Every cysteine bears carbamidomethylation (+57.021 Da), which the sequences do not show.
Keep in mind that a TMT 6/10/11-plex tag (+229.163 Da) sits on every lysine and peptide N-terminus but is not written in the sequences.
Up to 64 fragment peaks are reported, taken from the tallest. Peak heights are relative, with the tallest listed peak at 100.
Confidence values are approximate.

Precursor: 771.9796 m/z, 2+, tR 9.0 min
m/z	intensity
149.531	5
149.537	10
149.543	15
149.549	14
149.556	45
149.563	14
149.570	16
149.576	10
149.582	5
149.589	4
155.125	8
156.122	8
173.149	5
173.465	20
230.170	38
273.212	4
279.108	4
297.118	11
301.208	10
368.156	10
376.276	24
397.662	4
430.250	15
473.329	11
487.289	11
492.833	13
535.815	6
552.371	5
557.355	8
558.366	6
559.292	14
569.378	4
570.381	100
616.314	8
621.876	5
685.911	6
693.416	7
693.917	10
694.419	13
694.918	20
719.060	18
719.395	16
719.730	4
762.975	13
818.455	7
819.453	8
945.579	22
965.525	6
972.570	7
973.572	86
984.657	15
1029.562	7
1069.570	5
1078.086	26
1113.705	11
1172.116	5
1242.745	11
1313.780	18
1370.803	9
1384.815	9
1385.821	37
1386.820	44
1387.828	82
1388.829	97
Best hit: AEEGKPPK - very likely
Formula: C61[13C]12H122N13[15N]3O19
Monoisotopic mass: 1541.9386 Da
Mass error: +3.9 ppm
Intensity explained: 39%
Bond coverage: 7 of 7
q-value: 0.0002
From protein: 60S ribosomal protein L4-like protein (CTHT_0061540, G0SFC3)
Order not fixed by the main ion series: none
Fragment annotation: 376.28 (y1), 473.33 (y2), 570.38 (y3), 984.66 (y5), 492.83 (y5^2), 1113.71 (y6), 557.36 (y6^2), 1242.75 (y7), 621.88 (y7^2), 301.21 (b1), 430.25 (b2), 559.29 (b3), 616.31 (b4), 973.57 (b5), 487.29 (b5^2), 535.82 (b6^2), 552.37 (y3-H2O), 273.21 (a1), 945.58 (a5), 762.98 (prec-H2O^2), 230.17 (cleaved tag)

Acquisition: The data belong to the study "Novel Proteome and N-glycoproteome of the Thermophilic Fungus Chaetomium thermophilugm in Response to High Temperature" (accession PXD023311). Taxon: Thermochaetoides thermophila. Cleaved with trypsin. The peptide ions were fragmented by HCD; the mass spectrometer was Q Exactive Plus.